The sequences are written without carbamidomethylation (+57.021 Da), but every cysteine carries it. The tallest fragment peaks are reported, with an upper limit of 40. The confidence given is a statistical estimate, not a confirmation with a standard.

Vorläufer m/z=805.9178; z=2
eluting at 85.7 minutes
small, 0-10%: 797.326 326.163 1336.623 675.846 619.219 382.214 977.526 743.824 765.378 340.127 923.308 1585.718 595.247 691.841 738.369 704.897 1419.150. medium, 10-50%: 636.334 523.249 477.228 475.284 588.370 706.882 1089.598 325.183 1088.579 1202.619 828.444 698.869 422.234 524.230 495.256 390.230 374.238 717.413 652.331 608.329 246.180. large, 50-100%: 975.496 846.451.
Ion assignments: y2+ +VK = 246.180, y3+ +Q = 374.238, y4+ +T = 475.284, y5+ +L = 588.370, y6+ +E = 717.413, y7+ +E = 846.451, y8+ +E = 975.496, y9+ +I = 1088.579, y10+ +N = 1202.619, y12++ +PI = 706.882, b5+ = 523.249, b6+ +I = 636.334, b7+ +E = 765.378, y7-H2O+ = 828.444, a5+ = 495.256, int PIN = 325.183
Top hit: [-17.0265]-QSPINIEEELTQVK
How sure: almost certain
Modifications: cyclisation to pyroglutamate on the N-terminus
Chemical formula: C70H115N17O26
Intensity explained: 64%
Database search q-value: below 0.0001
Order not fixed by the main ion series: Q1-S2, P3-I4, V13-K14

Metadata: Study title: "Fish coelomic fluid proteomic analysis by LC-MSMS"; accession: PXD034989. The digest was prepared with trypsin. Spectrometer: timsTOF Pro.